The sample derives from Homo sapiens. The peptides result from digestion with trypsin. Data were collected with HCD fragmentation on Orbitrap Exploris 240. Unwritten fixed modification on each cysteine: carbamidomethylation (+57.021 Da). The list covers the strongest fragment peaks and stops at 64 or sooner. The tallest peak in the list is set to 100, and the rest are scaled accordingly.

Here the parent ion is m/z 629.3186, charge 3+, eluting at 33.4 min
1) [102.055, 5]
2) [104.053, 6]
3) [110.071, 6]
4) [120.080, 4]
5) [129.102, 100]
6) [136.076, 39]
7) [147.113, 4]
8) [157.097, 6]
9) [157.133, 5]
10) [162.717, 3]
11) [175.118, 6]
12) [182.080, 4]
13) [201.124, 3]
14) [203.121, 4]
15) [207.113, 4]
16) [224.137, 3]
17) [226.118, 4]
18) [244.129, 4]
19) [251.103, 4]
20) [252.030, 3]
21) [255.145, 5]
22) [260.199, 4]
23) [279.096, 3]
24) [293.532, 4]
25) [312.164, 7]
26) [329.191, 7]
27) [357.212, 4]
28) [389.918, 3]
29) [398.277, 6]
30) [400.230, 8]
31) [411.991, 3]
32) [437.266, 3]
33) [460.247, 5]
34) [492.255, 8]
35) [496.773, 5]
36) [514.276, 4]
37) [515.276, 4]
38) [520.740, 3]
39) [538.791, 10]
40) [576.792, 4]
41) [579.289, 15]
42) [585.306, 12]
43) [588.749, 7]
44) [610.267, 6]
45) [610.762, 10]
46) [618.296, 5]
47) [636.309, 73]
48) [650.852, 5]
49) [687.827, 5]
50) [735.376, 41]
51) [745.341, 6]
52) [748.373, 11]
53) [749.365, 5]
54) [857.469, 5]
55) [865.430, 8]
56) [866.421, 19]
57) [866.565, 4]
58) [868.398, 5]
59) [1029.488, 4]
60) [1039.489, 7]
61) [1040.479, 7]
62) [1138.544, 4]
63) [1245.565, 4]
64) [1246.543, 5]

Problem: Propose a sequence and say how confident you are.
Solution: GVKIDKTDYMVGSYGPR, probability 0.99

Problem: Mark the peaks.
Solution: 175.12 = y1 +R | 329.19 = y3 +GP | 492.26 = y4 +Y | 579.29 = y5 +S | 636.31 = y6 +G | 735.38 = y7 +V | 866.42 = y8 +M | 1029.49 = y9 +Y | 1245.57 = y11 +TD | 865.43 = y15^2 | 157.10 = b2 +GV | 398.28 = b4 +KI | 857.47 = b8 | 255.15 = y2-NH3 | 312.16 = y3-NH3 | 618.30 = y6-H2O | 129.10 = a2 | 244.13 = internal DK | 251.10 = internal SY | 279.10 = internal DY | 357.21 = internal KID | 104.05 = imm. M | 136.08 = imm. Y

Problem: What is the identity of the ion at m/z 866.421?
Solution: The ion at m/z 866.421 is y8, corresponding to the last 8 residues (MVGSYGPR), charge 1+.

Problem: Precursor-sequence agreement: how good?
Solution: Theoretical m/z 629.3207; mass error -3.4 ppm.